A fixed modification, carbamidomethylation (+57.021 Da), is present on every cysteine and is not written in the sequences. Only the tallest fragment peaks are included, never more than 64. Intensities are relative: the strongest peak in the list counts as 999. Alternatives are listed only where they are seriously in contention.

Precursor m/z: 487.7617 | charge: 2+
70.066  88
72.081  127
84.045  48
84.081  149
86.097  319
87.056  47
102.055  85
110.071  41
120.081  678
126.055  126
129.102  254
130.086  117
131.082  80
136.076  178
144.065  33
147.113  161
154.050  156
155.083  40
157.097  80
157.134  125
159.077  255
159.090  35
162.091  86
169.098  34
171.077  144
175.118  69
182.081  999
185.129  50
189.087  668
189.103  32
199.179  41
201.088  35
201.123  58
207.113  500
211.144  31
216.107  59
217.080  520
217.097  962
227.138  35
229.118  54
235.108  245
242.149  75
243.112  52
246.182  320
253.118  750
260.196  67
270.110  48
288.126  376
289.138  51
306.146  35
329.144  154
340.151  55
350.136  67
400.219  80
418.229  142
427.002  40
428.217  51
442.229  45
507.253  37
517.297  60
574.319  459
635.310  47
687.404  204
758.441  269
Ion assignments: y1+ +K = 147.113 | y2+ +V = 246.182 | y4+ +GD = 418.229 | y5+ +V = 517.297 | y6+ +G = 574.319 | y7+ +L = 687.404 | y8+ +A = 758.441 | b2+ +SE = 217.080 | y1-H2O+ = 129.102 | y1-NH3+ = 130.086 | y4-H2O+ = 400.219 | b3-H2O+ = 270.110 | a2+ = 189.087 | int. ALG = 242.149 | int. GVGD = 329.144 | immonium V = 72.081 | immonium E-H2O = 84.045 | immonium K-NH3 = 84.081 | immonium L/I = 86.097 | immonium E = 102.055
Peptide: SEALGVGDVK, very strong, 99%
Modifications: none | Theoretical neutral mass: 973.5080 Da | Mass error: +0.8 ppm | Share of listed intensity explained: 38% | Species: Homo sapiens | Measured neutral mass: 973.509 Da | Stretches of unproven order: S1-E2, G7-D8

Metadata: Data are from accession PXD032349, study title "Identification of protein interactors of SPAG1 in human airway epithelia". Sample from Homo sapiens. The proteins underwent trypsin digestion. How were the spectra acquired? On Q Exactive HF, using HCD.